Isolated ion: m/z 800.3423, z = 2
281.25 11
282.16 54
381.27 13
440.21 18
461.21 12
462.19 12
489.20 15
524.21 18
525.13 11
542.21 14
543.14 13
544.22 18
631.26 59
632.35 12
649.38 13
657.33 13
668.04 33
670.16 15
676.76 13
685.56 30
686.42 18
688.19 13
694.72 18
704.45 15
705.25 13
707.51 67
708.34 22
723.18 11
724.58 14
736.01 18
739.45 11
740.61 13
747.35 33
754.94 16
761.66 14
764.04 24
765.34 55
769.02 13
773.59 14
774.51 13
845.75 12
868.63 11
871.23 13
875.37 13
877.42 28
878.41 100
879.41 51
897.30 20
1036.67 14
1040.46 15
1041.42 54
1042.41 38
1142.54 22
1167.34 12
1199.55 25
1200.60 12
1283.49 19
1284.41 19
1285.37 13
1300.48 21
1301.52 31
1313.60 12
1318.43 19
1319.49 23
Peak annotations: 282.16 (y2), 381.27 (y3), 544.22 (y4), 631.26 (y5), 878.41 (y7), 1041.42 (y8), 1142.54 (y9), 1199.55 (y10), 1313.60 (y11), 657.33 (y11 2+), 1318.43 (b12), 542.21 (b6-NH3), 1300.48 (b12-H2O), 632.35 (y5 isotope), 879.41 (y7 isotope), 1042.41 (y8 isotope), 1200.60 (y10 isotope)
Best match: DNGNGTYSC[+57.0215]SYVPR[+10.0083] [99%]
Modified residues: carbamidomethylation on C9 and a heavy SILAC label on R14 | Calculated mass: 1598.6659 Da | Intensity explained: 38% | Cleavages seen: 9 of 13 | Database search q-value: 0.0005 | Species: Homo sapiens | Precursor neutral mass: 1598.670 Da

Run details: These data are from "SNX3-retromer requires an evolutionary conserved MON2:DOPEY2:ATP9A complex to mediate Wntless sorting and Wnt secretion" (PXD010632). Species sampled: Homo sapiens. Proteolysis: trypsin. The spectra come from LTQ Orbitrap Velos, and fragmentation was by CID. The fragment scans are low resolution (about ±0.5 m/z).